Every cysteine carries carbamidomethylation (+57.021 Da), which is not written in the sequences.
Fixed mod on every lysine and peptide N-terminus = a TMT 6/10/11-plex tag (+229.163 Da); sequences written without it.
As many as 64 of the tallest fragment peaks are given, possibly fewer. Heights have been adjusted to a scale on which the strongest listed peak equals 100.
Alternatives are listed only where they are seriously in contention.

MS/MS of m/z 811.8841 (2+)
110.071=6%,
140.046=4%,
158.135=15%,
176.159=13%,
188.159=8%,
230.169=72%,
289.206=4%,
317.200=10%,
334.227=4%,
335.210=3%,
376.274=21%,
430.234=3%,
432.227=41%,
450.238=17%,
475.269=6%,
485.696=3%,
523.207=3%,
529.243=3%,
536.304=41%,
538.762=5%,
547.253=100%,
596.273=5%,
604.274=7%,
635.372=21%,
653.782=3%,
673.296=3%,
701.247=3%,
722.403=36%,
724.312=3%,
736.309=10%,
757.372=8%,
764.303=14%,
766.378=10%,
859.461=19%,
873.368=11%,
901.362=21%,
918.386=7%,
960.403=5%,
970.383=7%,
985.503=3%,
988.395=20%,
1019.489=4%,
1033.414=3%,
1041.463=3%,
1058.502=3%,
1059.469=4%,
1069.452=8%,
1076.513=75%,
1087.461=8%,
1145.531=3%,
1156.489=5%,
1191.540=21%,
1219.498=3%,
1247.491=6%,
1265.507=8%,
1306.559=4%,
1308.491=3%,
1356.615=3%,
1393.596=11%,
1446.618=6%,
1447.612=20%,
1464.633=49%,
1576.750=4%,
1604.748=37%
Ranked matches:
1. SDDGCHSVCK | 99%
PTMs: only the fixed ones | Calculated mass: 1621.7594 Da | Precursor mass error: -3.6 ppm | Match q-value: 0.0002 | Protein match: Uncharacterized protein (NEMVEDRAFT_v1g207973, A7S7G4) | Species: Nematostella vectensis | Measured neutral mass: 1621.754 Da | Order taken from the database: none
Peak identities: 110.071: imm(H), 230.169: cleaved tag, 289.206: a1, 317.200: b1, 376.274: y1, 430.234: y5(2+), 432.227: b2, 485.696: b7-18(2+), 529.243: b3-18, 536.304: y2, 538.762: y7(2+), 547.253: b3, 596.273: y8(2+), 604.274: b4, 635.372: y3, 653.782: y9(2+), 722.403: y4, 736.309: a5, 764.303: b5, 859.461: y5, 873.368: a6, 901.362: b6, 960.403: a7, 970.383: b7-18, 988.395: b7, 1019.489: y6, 1058.502: y7-18, 1059.469: a8, 1069.452: b8-18, 1076.513: y7, 1087.461: b8, 1191.540: y8, 1219.498: a9, 1247.491: b9, 1306.559: y9

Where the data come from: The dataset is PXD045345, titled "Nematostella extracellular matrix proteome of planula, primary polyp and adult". The origin of the sample is Nematostella vectensis. Sample details: material: decellularized mesoglea (extracellular matrix). The digestion used trypsin. The experiment used Q Exactive as its mass spectrometer.